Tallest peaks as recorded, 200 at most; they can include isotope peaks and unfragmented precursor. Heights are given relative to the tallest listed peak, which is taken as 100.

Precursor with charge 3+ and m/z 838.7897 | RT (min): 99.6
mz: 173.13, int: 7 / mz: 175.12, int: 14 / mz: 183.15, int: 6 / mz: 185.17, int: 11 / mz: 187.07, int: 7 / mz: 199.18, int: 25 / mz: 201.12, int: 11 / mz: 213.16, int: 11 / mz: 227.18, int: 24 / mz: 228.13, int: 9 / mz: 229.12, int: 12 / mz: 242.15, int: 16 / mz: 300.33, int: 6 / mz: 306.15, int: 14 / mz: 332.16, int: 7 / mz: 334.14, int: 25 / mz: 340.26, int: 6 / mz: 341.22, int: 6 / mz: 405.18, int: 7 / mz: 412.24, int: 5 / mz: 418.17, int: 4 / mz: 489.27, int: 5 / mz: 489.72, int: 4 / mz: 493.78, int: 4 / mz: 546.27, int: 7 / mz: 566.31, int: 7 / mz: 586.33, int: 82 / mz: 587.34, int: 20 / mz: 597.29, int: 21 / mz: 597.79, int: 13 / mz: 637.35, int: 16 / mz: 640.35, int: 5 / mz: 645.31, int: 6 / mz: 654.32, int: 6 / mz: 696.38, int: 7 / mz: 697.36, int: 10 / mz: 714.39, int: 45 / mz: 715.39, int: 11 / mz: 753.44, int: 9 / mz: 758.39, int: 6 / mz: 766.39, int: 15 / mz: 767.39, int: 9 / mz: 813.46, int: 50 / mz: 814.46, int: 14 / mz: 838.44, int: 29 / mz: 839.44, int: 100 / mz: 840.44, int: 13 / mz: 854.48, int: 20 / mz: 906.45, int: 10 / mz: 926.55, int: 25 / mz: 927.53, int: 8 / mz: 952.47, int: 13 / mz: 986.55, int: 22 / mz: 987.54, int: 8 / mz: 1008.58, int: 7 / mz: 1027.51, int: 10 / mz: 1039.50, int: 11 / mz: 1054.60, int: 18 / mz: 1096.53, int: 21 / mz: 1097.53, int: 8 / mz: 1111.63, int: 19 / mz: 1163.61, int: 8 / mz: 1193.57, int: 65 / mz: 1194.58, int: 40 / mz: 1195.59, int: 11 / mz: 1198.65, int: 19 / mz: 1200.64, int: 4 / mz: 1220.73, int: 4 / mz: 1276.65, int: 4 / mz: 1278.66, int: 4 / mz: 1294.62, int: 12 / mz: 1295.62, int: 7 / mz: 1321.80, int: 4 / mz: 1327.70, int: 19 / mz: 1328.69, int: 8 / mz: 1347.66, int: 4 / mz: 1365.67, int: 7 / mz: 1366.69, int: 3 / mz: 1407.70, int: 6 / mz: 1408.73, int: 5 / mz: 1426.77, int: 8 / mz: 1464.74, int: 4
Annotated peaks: 175.12 is y(1), 199.18 is a(2), 227.18 is b(2), 340.26 is b(3), 412.24 is internal PWK, 566.31 is y(4), 597.29 is y(10)++, 597.79 is y(10)++ isotope, 637.35 is y(5), 640.35 is internal PWKEV, 766.39 is y(6), 952.47 is y(7), 1008.58 is b(8), 1039.50 is y(8), 1096.53 is y(9), 1097.53 is y(9) isotope, 1193.57 is y(10), 1194.58 is y(10) isotope, 1195.59 is y(10) 2nd isotope, 1220.73 is b(10), 1294.62 is y(11), 1295.62 is y(11) isotope, 1321.80 is b(11), 1407.70 is y(12)
Peptide candidates: {"LILQPWKEVLTPGSWEAFMLR": "99%"}
Mods: none
Elemental formula: C120H184N28O29S
Monoisotopic mass: 2513.3505 Da
Mass error: -1.3 ppm
Bonds covered: 13 of 20
Protein: Tuftelin-interacting protein 11 (Tfip11, Q9ERA6)
Taxon: Mus musculus
Observed mass: 2513.347 Da

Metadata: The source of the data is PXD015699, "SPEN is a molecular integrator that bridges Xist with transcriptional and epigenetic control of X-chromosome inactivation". Sample origin: Mus musculus. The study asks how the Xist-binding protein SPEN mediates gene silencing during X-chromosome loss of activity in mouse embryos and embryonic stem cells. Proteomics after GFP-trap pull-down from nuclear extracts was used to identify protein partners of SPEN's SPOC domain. Sample conditions: material: nuclear extract; extract: GFP-trap immunoprecipitate. Enzymatic digestion was performed using trypsin. Mass spectrometer: Q Exactive HF-X. Fragmentation method: HCD.